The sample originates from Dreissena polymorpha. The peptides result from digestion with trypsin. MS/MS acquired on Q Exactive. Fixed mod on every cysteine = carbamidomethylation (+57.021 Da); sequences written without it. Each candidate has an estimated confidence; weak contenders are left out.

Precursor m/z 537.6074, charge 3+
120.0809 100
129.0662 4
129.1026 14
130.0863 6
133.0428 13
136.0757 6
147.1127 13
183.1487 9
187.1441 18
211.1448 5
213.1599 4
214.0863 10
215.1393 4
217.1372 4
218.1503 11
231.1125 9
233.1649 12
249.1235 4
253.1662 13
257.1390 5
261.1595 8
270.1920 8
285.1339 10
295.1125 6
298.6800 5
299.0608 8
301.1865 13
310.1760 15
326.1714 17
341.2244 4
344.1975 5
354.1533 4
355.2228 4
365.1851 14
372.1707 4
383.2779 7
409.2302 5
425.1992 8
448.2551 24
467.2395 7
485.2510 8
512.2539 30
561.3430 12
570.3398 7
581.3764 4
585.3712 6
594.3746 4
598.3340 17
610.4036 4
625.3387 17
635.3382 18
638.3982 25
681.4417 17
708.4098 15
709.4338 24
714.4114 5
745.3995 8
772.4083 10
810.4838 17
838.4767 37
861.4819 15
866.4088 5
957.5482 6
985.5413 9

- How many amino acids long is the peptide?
  Peptide length = 13 residues.

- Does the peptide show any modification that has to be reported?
  Nope.

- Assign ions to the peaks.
  - 120.0809: F immonium
- 129.1026: y1-18
- 130.0863: y1-17
- 133.0428: C(cam) immonium
- 136.0757: Y immonium
- 147.1127: y1
- 257.1390: a2
- 285.1339: b2
- 310.1760: y2
- 326.1714: internal-PID
- 354.1533: b3-18
- 372.1707: b3
- 425.1992: y3
- 467.2395: b4-18
- 485.2510: b4
- 570.3398: a5
- 598.3340: b5
- 635.3382: y5
- 745.3995: b6
- 866.4088: y7

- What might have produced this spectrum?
  HFSLLFACPIDYK [very high]
Probably mixed in: LRLPTGAEFLFM[+15.9949]AK, 3+, precursor 537.30. Ions: y2 218.1503, b2 270.1920, y3 365.1851, b3 383.2779, y4 512.2539, b5 581.3764, y5 625.3387, b6 638.3982, b7 709.4338, y6 772.4083, b8 838.4767, b9 985.5413